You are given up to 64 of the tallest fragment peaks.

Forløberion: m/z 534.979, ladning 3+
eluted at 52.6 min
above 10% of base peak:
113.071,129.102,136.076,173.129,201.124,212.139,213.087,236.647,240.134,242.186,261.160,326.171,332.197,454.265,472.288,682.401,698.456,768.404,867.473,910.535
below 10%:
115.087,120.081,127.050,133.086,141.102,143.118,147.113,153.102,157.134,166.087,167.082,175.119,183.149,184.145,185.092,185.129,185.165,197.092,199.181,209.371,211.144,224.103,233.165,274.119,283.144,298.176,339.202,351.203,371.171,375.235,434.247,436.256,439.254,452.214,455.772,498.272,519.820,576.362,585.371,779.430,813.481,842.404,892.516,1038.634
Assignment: (+26)-VNPDLKPDLLPLSR
Probability: 0.80
Not ruled out: something else (prob. 0.20)
Measured neutral mass: 1601.915 Da
Matched peaks:
y8: 910.535
b2: 240.134
internal LS-28: 173.129
y4: 472.288
a2: 212.139
internal PD: 213.087
internal PDL: 326.171
y12^2: 682.401
internal LS: 201.124
internal LK: 242.186
y6: 698.456
internal PDLK: 454.265
y4^2: 236.647
y5: 585.371
y9^2: 519.820
y1: 175.119
y7: 813.481
y8^2: 455.772
internal PD-28: 185.092
internal LP-28: 183.149
y9: 1038.634
y10^2: 576.362
internal LP: 211.144
b4: 452.214
y3: 375.235
internal PDLL: 439.254
internal PLS: 298.176

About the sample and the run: The sample under study is from Synechocystis sp. PCC 6803 substr. GT-I. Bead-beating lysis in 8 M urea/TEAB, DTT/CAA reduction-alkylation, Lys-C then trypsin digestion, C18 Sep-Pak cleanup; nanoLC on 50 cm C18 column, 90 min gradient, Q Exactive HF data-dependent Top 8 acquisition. Recorded for this sample: strain: PCC 6803 substrain GT-I; material: cells; medium: BG-11; setting: turbidostat photobioreactor, artificial day-night light regime, 7% CO2. Protein cleavage by trypsin. Acquisition details: instrument Q Exactive HF, fragmentation HCD.